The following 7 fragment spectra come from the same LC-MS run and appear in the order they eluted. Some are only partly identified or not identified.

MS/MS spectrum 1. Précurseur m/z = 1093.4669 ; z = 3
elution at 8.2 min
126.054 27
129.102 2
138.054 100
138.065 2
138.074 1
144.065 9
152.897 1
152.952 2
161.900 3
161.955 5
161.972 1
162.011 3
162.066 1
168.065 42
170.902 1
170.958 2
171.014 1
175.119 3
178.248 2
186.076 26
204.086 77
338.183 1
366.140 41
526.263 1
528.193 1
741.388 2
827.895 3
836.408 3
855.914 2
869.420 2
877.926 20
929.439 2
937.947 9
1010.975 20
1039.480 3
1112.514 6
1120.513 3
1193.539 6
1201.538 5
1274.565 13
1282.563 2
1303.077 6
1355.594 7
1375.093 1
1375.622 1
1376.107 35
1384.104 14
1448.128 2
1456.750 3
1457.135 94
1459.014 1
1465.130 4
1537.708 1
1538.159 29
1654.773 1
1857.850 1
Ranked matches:
1. TKPREEQYN[+1606.5867]STYR, 90%
Theoretical neutral mass: 3277.3879 Da; Explained intensity: 54%; Backbone bonds with an ion: 4 of 12
Matched peaks: 138.054 = HexNAc fragment; 204.086 = HexNAc; 168.065 = HexNAc-2H2O; 366.140 = HexHexNAc; 186.076 = HexNAc-H2O; 1010.975 = Y1+Fuc^2; 144.065 = HexNAc fragment; 937.947 = Y1^2; 1112.514 = Y2+Fuc^2; 1201.538 = Y4^2; 175.119 = y1; 1120.513 = Y3^2; 1039.480 = Y2^2; 836.408 = Y0^2; 741.388 = b6; 1282.563 = Y5^2; 528.193 = Hex2HexNAc; 338.183 = y2; 526.263 = y4

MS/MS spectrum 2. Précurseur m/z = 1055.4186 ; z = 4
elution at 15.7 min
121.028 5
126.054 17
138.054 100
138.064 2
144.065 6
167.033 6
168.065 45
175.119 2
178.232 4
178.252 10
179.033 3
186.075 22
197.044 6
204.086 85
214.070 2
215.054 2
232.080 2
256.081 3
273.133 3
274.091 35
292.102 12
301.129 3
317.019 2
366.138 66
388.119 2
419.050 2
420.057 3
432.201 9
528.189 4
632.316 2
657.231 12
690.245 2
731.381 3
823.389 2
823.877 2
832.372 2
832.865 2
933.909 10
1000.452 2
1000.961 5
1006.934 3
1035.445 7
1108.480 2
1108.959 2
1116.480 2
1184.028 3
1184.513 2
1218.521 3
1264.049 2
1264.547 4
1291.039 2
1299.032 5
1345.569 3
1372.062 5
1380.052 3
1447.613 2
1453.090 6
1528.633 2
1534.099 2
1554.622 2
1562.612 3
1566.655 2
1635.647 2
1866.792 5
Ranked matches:
1. HYTN[+2553.9097]SSQDVTVPC[+57.0215]R via the M+1 peak, 90%
Theoretical neutral mass: 4216.6517 Da; Explained intensity: 75%; Backbone bonds with an ion: 5 of 13
Matched peaks: 138.054 = HexNAc fragment; 204.086 = HexNAc; 366.138 = HexHexNAc; 168.065 = HexNAc-2H2O; 274.091 = NeuAc-H2O; 186.075 = HexNAc-H2O; 292.102 = NeuAc; 657.231 = HexHexNAcNeuAc; 933.909 = Y1^2; 432.201 = y3; 1035.445 = Y2^2; 144.065 = HexNAc fragment; 528.189 = Hex2HexNAc; 301.129 = b2; 731.381 = y6; 1006.934 = Y1+Fuc^2; 273.133 = a2; 632.316 = y5; 175.119 = y1; 1108.480 = Y2+Fuc^2; 832.372 = Y0^2

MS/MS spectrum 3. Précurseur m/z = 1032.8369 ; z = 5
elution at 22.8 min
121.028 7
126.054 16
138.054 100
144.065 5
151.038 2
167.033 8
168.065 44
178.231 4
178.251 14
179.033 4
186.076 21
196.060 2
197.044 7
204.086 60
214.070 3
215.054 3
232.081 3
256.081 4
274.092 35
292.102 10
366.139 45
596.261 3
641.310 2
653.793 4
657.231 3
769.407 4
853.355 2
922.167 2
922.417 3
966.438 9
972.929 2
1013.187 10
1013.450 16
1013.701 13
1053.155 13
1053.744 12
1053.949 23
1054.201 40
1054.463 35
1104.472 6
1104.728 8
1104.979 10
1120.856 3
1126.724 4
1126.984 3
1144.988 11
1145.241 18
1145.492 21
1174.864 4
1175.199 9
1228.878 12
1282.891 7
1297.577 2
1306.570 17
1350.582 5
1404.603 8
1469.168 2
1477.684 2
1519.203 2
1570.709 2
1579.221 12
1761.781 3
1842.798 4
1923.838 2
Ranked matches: no reliable match

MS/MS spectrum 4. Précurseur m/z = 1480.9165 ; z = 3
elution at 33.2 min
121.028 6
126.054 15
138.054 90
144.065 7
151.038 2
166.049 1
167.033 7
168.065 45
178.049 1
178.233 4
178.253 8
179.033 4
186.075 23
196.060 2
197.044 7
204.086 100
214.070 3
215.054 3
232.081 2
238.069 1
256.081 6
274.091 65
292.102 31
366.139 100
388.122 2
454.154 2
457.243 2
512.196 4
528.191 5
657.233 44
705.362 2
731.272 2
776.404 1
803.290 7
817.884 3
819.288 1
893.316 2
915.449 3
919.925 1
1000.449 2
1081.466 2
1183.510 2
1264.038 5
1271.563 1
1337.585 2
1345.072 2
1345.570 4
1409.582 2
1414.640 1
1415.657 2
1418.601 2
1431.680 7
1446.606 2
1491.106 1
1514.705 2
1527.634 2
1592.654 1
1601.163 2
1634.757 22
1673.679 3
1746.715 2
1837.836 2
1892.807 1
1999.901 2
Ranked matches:
1. LNAENN[+3007.0580]ATFYFK via the M+2 peak, 90%
Theoretical neutral mass: 4437.7410 Da; Explained intensity: 81%; Backbone bonds with an ion: 3 of 11; From protein: Kininogen-1 (KNG1, P01042); Residues: 289-300; Taxon: Homo sapiens
Matched peaks: 204.086 = HexNAc; 366.139 = HexHexNAc; 138.054 = HexNAc fragment; 274.091 = NeuAc-H2O; 168.065 = HexNAc-2H2O; 657.233 = HexHexNAcNeuAc; 292.102 = NeuAc; 186.075 = HexNAc-H2O; 1634.757 = Y1; 1431.680 = Y0; 144.065 = HexNAc fragment; 528.191 = Hex2HexNAc; 512.196 = HexHexNAcFuc; 817.884 = Y1^2; 1837.836 = Y2; 705.362 = y5; 1081.466 = Y4^2; 1999.901 = Y3; 1000.449 = Y3^2; 457.243 = y3; 776.404 = y6

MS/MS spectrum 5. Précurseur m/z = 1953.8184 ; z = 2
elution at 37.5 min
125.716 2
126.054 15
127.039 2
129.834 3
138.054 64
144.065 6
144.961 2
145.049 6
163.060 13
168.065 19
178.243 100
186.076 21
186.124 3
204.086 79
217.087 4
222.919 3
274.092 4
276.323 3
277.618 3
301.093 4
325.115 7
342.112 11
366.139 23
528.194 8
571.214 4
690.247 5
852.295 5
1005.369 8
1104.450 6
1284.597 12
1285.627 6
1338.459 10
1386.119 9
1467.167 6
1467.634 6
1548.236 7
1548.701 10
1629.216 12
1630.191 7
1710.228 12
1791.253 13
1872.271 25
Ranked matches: unassigned

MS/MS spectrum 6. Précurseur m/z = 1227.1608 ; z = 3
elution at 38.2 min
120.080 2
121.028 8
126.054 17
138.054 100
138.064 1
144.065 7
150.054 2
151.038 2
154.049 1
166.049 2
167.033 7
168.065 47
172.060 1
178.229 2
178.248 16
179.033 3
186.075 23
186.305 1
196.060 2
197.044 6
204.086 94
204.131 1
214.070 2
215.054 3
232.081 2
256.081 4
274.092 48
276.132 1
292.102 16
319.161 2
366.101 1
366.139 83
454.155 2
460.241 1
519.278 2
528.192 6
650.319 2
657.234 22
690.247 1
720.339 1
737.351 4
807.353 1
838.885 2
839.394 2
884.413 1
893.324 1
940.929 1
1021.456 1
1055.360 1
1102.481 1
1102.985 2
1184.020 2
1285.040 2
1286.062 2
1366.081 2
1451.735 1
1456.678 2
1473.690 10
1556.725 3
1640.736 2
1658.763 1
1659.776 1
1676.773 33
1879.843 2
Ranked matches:
1. GAFISN[+2204.7724]FSMTVDGK via the M+1 peak, 90%
Theoretical neutral mass: 3677.4694 Da; Explained intensity: 83%; Backbone bonds with an ion: 7 of 13; From protein: Inter-alpha-trypsin inhibitor heavy chain H2 (ITIH2, P19823); Residues: 113-126; Taxon: Homo sapiens
Matched peaks: 138.054 = HexNAc fragment; 204.086 = HexNAc; 366.139 = HexHexNAc; 274.092 = NeuAc-H2O; 168.065 = HexNAc-2H2O; 1676.773 = Y1; 186.075 = HexNAc-H2O; 657.234 = HexHexNAcNeuAc; 292.102 = NeuAc; 1473.690 = Y0; 144.065 = HexNAc fragment; 528.192 = Hex2HexNAc; 737.351 = b7; 519.278 = y5; 1879.843 = Y2; 319.161 = y3; 120.080 = immonium F; 839.394 = Y1^2 M+1; 650.319 = y6; 1102.985 = Y4^2 M+1; 838.885 = Y1^2; 204.131 = y2; 884.413 = y8; 807.353 = b8-17; 1021.456 = Y3^2; 276.132 = b3; 1102.481 = Y4^2; 720.339 = b7-17

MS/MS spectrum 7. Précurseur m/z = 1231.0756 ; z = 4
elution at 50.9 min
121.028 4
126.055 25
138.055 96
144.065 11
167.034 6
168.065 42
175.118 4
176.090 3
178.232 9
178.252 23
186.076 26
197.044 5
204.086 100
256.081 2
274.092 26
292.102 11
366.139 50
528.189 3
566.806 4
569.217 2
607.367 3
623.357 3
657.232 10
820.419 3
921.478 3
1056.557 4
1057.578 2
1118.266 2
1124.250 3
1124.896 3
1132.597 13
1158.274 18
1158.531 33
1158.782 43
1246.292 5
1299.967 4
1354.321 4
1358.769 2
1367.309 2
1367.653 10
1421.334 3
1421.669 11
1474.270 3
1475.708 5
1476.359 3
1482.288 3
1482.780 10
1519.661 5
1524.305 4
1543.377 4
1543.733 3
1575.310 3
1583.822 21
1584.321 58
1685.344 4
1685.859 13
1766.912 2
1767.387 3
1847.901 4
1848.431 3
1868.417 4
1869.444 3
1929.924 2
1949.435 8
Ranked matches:
1. LSLHRPALEDLLLGSEANLTC[+57.0215]TLTGLR carrying about 1956 Da of N-glycan of unsettled composition, taking the precursor as the M+2 isotope peak, 90%
Matched peaks: 204.086 = HexNAc; 138.055 = HexNAc fragment; 1584.321 = Y1^2 M+1; 366.139 = HexHexNAc; 168.065 = HexNAc-2H2O; 186.076 = HexNAc-H2O; 1583.822 = Y1^2; 1132.597 = b10; 144.065 = HexNAc fragment; 1482.780 = Y0^2 M+1; 1475.708 = y14-17; 175.118 = y1; 566.806 = b10^2; 1482.288 = Y0^2; 607.367 = b5; 921.478 = y8; 528.189 = Hex2HexNAc; 820.419 = y7; 623.357 = b11^2; 1358.769 = b12

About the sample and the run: This one is from Homo sapiens. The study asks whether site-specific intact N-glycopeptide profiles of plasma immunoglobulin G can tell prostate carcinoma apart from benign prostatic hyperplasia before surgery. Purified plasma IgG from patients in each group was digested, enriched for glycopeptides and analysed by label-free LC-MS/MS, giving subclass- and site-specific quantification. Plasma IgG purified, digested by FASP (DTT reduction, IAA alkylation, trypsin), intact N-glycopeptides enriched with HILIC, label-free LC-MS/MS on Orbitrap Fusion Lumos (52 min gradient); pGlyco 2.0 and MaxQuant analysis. The sample: material: blood plasma, purified IgG; clinical group: prostate carcinoma; extract: HILIC N-glycopeptide enrichment. Proteins were digested with trypsin. Instrument: Orbitrap Fusion Lumos; fragmentation: HCD.